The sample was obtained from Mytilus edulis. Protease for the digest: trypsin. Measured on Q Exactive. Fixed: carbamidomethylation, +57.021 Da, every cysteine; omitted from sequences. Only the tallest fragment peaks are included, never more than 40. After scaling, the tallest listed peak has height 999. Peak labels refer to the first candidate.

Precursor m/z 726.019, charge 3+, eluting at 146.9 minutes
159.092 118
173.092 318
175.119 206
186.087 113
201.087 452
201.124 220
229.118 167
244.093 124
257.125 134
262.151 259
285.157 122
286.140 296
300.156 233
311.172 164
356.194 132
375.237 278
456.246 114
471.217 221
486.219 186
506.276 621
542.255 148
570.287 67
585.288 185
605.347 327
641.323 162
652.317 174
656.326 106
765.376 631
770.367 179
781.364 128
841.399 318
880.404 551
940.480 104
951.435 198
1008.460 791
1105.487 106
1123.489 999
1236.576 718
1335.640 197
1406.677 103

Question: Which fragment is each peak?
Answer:
- a2, 173.092
- y1, 175.119
- internal-AN, 186.087
- b2, 201.087
- internal-LS, 201.124
- internal-EV, 229.118
- internal-DGA, 244.093
- internal-ANA, 257.125
- y2, 262.151
- internal-VAN, 285.157
- internal-VAD, 286.140
- b3, 300.156
- internal-VANA, 356.194
- y3, 375.237
- b5, 486.219
- y4, 506.276
- b6, 585.288
- y5, 605.347
- b7, 656.326
- y6, 765.376
- b8, 770.367
- b9, 841.399
- y7, 880.404
- b10, 940.480
- y8, 951.435
- y9, 1008.460
- y10-18, 1105.487
- y10, 1123.489
- y11, 1236.576
- y12, 1335.640
- y13, 1406.677

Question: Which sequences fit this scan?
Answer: AEVADVANAVIDGADCVMLSR
ID confidence: firm, 99%

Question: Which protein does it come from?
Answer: Pyruvate kinase (MEDL_68275, A0A8S3VRA1), residues 328 to 348.